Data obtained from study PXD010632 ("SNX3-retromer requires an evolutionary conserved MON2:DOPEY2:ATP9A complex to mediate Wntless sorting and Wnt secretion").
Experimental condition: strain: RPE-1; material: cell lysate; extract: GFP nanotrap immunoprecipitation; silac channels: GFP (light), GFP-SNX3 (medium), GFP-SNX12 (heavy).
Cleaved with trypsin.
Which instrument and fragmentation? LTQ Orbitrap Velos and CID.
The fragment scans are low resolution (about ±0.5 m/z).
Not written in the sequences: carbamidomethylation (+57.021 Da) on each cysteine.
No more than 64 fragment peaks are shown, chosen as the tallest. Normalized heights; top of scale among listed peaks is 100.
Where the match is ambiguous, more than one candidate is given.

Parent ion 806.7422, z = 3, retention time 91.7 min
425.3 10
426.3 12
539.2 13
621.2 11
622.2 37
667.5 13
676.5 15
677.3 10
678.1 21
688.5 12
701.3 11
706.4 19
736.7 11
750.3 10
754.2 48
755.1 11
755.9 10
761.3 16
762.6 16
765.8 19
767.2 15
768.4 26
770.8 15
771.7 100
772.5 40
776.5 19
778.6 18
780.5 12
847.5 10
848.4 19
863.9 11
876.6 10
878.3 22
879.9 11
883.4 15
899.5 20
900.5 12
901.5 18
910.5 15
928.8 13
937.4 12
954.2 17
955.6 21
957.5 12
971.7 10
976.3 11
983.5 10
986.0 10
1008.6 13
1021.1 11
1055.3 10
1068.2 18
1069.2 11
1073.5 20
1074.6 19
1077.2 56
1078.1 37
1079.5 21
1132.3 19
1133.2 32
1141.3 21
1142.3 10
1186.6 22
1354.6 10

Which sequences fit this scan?
HQLEIFDALGSQACSNK[Label:13C(6)15N(2)]NLEK[Label:13C(6)15N(2)], firm, 99%

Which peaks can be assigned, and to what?
y6 (761.3), y7 (848.4), y8 (1008.6), y9 (1079.5), y12 2+ (676.5), y16 2+ (899.5), y19 2+ (1077.2), y20 2+ (1141.3), b5 (621.2), b7 (883.4), b6-H2O (750.3), b8-NH3 (937.4), b6 or y14 2+ (768.4), b19 2+ or y19-H2O 2+ (1068.2)

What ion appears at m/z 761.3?
The ion observed at m/z 761.3 is y6. It represents the last 6 residues (NKNLEK), charge 1+.

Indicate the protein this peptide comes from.
Microtubule-actin cross-linking factor 1, isoforms 1/2/3/4/5 (MACF1, Q9UPN3), residues 5036 to 5056.

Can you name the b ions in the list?
b5 and b7.

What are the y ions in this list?
y6, y7, y8, y9, y12, y16, y19 and y20.